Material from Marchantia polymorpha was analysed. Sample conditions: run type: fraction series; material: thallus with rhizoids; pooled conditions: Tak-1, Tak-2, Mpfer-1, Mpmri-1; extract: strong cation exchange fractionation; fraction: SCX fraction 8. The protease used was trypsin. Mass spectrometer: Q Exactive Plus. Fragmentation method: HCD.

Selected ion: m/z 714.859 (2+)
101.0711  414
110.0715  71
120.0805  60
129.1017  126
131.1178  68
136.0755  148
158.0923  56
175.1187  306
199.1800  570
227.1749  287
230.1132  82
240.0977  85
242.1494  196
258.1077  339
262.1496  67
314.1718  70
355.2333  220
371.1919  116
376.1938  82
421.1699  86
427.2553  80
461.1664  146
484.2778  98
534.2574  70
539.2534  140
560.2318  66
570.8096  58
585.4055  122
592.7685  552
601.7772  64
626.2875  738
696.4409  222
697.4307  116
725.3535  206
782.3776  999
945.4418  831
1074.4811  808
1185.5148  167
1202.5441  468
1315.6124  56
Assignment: ILQEYGVSYNSR
Confidence in the match: 99%
Calculated mass: 1427.7045 Da; Cleavages seen: 11 of 11; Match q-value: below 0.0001; Source protein: Glutaredoxin domain-containing protein (Mp_3g11750, A0AAF6AZT5); Location: 98-109; Species: Marchantia polymorpha
Matched peaks: {"175.1187": "y1", "262.1496": "y2", "376.1938": "y3", "539.2534": "y4", "626.2875": "y5", "725.3535": "y6", "782.3776": "y7", "945.4418": "y8", "1074.4811": "y9", "1202.5441": "y10", "601.7772": "y10^2", "1315.6124": "y11", "227.1749": "b2", "355.2333": "b3", "484.2778": "b4", "158.0923": "y1-NH3", "1185.5148": "y10-NH3", "592.7685": "y10-H2O^2", "199.1800": "a2", "230.1132": "internal QE-CO", "240.0977": "internal QE-H2O", "242.1494": "internal LQ", "258.1077": "internal QE", "371.1919": "internal LQE", "421.1699": "internal QEY", "534.2574": "internal LQEY", "101.0711": "Q immonium", "136.0755": "Y immonium"}